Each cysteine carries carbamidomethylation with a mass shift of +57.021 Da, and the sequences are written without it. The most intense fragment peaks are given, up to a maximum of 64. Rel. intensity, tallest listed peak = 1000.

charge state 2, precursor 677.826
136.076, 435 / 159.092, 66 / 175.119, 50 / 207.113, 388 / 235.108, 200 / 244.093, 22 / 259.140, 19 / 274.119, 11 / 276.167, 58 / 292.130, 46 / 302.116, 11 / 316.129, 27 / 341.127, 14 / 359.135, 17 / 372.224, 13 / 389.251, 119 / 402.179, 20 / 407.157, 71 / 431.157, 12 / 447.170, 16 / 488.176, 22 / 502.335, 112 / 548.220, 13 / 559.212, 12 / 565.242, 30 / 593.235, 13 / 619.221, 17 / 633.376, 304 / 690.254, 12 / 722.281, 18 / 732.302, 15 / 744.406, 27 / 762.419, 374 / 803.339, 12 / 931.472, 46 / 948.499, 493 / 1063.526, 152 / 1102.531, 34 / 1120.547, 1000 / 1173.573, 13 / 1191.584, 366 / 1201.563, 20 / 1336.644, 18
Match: YAGDWEMIITR
Conf.: confident
Modifications: none
Molecular formula: C61H91N15O18S
Monoisotopic mass: 1353.6387 Da
Intensity explained: 97%
Cleavages seen: 10 of 10
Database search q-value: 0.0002
Source protein: Isoleucine--tRNA ligase, cytoplasmic (LOC113503469, A0A7E5WKN8)
Observed mass: 1353.637 Da
Annotation:
175.119  y(1)
276.167  y(2)
389.251  y(3)
502.335  y(4)
633.376  y(5)
762.419  y(6)
948.499  y(7)
1063.526  y(8)
1120.547  y(9)
1191.584  y(10)
235.108  b(2)
292.130  b(3)
407.157  b(4)
593.235  b(5)
722.281  b(6)
259.140  y(2)-NH3
372.224  y(3)-NH3
744.406  y(6)-H2O
931.472  y(7)-NH3
1102.531  y(9)-H2O
1173.573  y(10)-H2O
274.119  b(3)-H2O
207.113  a(2)
565.242  a(5)
244.093  AGD internal
302.116  DW internal
316.129  WE internal
359.135  GDW internal
431.157  DWE internal
447.170  WEM internal
488.176  GDWE internal
136.076  imm(Y)
159.092  imm(W)

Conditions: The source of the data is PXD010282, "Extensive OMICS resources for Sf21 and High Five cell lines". The study's record names Spodoptera frugiperda and Trichoplusia ni. Conditions of this sample: strain: High Five; material: cells; extract: tryptic peptides, high pH reversed-phase prefractionated; method: MaxQuant Andromeda peak list, HCD FTMS. Protein digestion was performed with trypsin. Where isotope peaks gave a fragment's charge, it was converted to its singly charged m/z.